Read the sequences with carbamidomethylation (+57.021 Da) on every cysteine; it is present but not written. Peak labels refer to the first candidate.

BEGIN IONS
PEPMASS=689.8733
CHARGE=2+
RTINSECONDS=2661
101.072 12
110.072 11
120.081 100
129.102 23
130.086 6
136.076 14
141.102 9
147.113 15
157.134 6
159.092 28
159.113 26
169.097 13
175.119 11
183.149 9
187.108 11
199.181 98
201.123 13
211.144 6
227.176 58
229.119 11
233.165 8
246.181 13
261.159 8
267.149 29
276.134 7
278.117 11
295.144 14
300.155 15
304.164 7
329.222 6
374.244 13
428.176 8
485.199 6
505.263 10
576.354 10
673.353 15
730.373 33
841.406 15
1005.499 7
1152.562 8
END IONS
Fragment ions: 147.113 = y1 +K | 246.181 = y2 +V | 505.263 = y5 +GSD | 673.353 = y7 +PA | 730.373 = y8 +G | 1005.499 = y10 +FQ | 1152.562 = y11 +F | 227.176 = b2 +LI | 374.244 = b3 +F | 129.102 = y1-H2O | 130.086 = y1-NH3 | 841.406 = y9-NH3 | 199.181 = a2 | 141.102 = internal PA-CO | 169.097 = internal PA | 233.165 = internal IF-CO | 261.159 = internal IF | 267.149 = internal FF-CO | 276.134 = internal FQ | 295.144 = internal FF | 428.176 = internal PAGSD | 101.072 = imm Q | 120.081 = imm F
Proposed peptide: LIFFQGPAGSDVK
How sure: 99%
Alternatives: nothing close
Modified residues: none
Theoretical neutral mass: 1377.7293 Da
Observed mass: 1377.732 Da

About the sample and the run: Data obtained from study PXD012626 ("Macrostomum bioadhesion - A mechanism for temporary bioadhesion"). The sample is from Macrostomum lignano. The sample: strain: DV1. The digest was prepared with trypsin. Instrument = Q Exactive; fragmentation = HCD.